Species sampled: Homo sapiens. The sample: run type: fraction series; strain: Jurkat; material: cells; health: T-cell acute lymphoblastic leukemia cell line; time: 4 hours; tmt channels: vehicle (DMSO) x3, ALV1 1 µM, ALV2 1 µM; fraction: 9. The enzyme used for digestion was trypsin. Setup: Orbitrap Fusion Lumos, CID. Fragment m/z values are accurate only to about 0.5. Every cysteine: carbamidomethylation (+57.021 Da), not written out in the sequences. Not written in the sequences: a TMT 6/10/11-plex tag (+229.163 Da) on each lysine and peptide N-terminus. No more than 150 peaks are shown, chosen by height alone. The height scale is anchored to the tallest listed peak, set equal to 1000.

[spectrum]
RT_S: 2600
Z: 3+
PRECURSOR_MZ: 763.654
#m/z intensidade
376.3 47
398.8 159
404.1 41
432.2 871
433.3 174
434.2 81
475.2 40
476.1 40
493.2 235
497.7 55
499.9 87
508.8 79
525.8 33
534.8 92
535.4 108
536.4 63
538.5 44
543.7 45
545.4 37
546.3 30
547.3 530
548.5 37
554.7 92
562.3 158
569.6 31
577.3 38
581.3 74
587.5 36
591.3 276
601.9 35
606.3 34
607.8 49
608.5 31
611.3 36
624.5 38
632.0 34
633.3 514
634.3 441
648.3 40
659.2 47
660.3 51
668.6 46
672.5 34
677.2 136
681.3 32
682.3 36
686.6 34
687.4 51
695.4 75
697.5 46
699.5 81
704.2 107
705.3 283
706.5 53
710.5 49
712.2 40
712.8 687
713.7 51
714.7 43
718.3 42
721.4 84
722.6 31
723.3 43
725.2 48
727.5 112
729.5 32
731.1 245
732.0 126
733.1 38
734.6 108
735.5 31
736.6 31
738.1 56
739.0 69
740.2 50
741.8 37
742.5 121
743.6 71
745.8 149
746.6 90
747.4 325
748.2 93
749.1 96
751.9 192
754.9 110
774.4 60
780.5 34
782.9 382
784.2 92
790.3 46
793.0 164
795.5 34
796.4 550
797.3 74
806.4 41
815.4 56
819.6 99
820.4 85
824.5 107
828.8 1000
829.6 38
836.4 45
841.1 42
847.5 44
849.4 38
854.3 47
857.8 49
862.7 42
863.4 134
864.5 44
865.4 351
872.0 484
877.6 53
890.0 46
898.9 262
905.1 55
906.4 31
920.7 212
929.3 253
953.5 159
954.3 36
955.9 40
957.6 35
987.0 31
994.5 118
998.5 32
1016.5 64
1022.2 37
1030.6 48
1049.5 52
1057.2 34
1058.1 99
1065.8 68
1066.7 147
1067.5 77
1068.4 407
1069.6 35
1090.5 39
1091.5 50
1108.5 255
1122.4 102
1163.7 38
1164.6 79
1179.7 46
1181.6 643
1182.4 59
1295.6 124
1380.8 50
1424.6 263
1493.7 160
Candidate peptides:
1. GTFCEEDINECASDPCR, probability 99%
Mods: only the fixed ones
Calculated monoisotopic mass: 2287.9347 Da
Matched intensity: 50%
Precursor neutral mass: 2287.940 Da
Identified fragments: 432.2 is y3, 547.3 is y4, 634.3 is y5, 705.3 is y6, 865.4 is y7, 994.5 is y8, 497.7 is y8++, 1108.5 is y9, 554.7 is y9++, 611.3 is y10++, 535.4 is b3, 695.4 is b4, 824.5 is b5, 953.5 is b6, 1068.4 is b7, 1181.6 is b8, 591.3 is b8++, 1295.6 is b9, 1424.6 is b10, 712.8 is b10++, 793.0 is b11++, 828.8 is b12++, 872.0 is b13++, 929.3 is b14++, 1058.1 is b16++, 806.4 is b5-H2O, 819.6 is b12-H2O++, 796.4 is a5, 433.3 is y3 13C, 954.3 is b6 13C, 1069.6 is b7 13C, 1182.4 is b8 13C